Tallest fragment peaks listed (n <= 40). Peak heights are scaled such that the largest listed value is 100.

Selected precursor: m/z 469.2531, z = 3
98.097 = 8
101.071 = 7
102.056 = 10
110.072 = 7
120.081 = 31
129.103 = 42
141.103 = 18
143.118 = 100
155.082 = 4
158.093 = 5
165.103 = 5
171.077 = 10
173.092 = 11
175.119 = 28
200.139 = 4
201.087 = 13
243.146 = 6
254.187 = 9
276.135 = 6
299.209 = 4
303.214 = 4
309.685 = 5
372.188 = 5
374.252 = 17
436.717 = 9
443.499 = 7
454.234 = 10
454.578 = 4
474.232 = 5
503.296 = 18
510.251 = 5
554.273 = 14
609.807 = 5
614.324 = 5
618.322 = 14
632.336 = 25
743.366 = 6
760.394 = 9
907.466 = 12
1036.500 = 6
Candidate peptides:
1. [Carbamidomethyl]-LKAEFQEEAKR [0.90]
Modified residues: carbamidomethylation on the N-terminus; Chemical formula: C61H100N18O20; Theoretical neutral mass: 1404.7361 Da; Error: +1.0 ppm; Intensity explained: 77%; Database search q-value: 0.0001; Precursor neutral mass: 1404.737 Da; Residues the ladder does not order: none
Peak labels:
98.097 = 8 (unassigned)
101.071 = 7 (immonium Q)
102.056 = 10 (immonium E)
110.072 = 7 (unassigned)
120.081 = 31 (immonium F)
129.103 = 42 (unassigned)
141.103 = 18 (b2-H2O²⁺)
143.118 = 100 (a1)
155.082 = 4 (unassigned)
158.093 = 5 (y1-NH3)
165.103 = 5 (unassigned)
171.077 = 10 (unassigned)
173.092 = 11 (internal AE-CO)
175.119 = 28 (y1)
200.139 = 4 (internal KA)
201.087 = 13 (internal AE)
243.146 = 6 (y4-H2O²⁺)
254.187 = 9 (unassigned)
276.135 = 6 (internal FQ)
299.209 = 4 (b2)
303.214 = 4 (y2)
309.685 = 5 (unassigned)
372.188 = 5 (y6-NH3²⁺)
374.252 = 17 (y3)
436.717 = 9 (unassigned)
443.499 = 7 (unassigned)
454.234 = 10 (y7²⁺)
454.578 = 4 (unassigned)
474.232 = 5 (unassigned)
503.296 = 18 (y4)
510.251 = 5 (y8-NH3²⁺)
554.273 = 14 (y9²⁺)
609.807 = 5 (y10-NH3²⁺)
614.324 = 5 (y5-H2O)
618.322 = 14 (y10²⁺)
632.336 = 25 (y5)
743.366 = 6 (y6-NH3)
760.394 = 9 (y6)
907.466 = 12 (y7)
1036.500 = 6 (y8)

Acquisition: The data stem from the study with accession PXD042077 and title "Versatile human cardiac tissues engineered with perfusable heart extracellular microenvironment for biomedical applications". In terms of species, the sample is from Sus scrofa domesticus. Sample conditions: material: decellularized heart extracellular matrix hydrogel. The enzyme used for digestion was trypsin. The measurements used Q Exactive HF as the mass spectrometer and HCD for fragmentation.